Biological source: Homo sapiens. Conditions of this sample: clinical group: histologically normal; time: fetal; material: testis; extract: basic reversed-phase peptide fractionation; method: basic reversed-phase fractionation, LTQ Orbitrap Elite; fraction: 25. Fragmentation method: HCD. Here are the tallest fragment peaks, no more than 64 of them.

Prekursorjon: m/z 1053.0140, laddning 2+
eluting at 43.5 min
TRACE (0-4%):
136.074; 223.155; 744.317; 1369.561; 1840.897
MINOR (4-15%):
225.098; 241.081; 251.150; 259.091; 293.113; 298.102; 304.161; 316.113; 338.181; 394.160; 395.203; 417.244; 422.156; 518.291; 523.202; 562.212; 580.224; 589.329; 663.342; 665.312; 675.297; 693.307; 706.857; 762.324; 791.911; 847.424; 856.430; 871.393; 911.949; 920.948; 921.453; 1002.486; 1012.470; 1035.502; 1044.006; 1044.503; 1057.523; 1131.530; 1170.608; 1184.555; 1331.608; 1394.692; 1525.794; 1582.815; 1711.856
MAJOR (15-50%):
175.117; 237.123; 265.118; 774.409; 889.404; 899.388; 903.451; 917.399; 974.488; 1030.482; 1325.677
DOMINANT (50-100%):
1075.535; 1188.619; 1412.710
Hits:
#1 TYEEGLSHLTAEGQATLER 99%
Elemental formula: C89H141N25O34 | Calculated mass: 2104.0073 Da | Backbone bonds with an ion: 17 of 18 | Residues the ladder does not order: G13-Q14
Peak identities: 136.074 (immonium Y), 175.117 (y1+), 223.155 (internal-HL-CO), 225.098 (internal-SH), 237.123 (a2+), 241.081 (internal-EE-H2O), 251.150 (internal-HL), 259.091 (internal-EE), 265.118 (b2+), 293.113 (internal-YE), 298.102 (internal-EEG-H2O), 304.161 (y2+), 316.113 (internal-EEG), 338.181 (internal-LSH), 394.160 (b3+), 395.203 (internal-GLSH), 417.244 (y3+), 422.156 (internal-YEE), 518.291 (y4+), 523.202 (b4+), 562.212 (b5-H2O+), 580.224 (b5+), 589.329 (y5+), 663.342 (y12++), 665.312 (a6+), 675.297 (b6-H2O+), 693.307 (b6+), 706.857 (y13++), 762.324 (b7-H2O+), 774.409 (y7+), 791.911 (y15++), 847.424 (y16-H2O++), 856.430 (y16++), 889.404 (a8+), 899.388 (b8-H2O+), 903.451 (y8+), 911.949 (y17-H2O++), 917.399 (b8+), 920.948 (y17++), 921.453 (y17++ iso1), 974.488 (y9+), 1002.486 (y18++), 1012.470 (b9-H2O+), 1030.482 (b9+), 1044.006 (precursor-H2O++), 1044.503 (precursor-NH3++), 1057.523 (y10-H2O+), 1075.535 (y10+), 1131.530 (b10+), 1170.608 (y11-H2O+), 1184.555 (b11-H2O+), 1188.619 (y11+), 1325.677 (y12+), 1331.608 (b12+), 1394.692 (y13-H2O+), 1412.710 (y13+), 1525.794 (y14+), 1582.815 (y15+), 1711.856 (y16+), 1840.897 (y17+)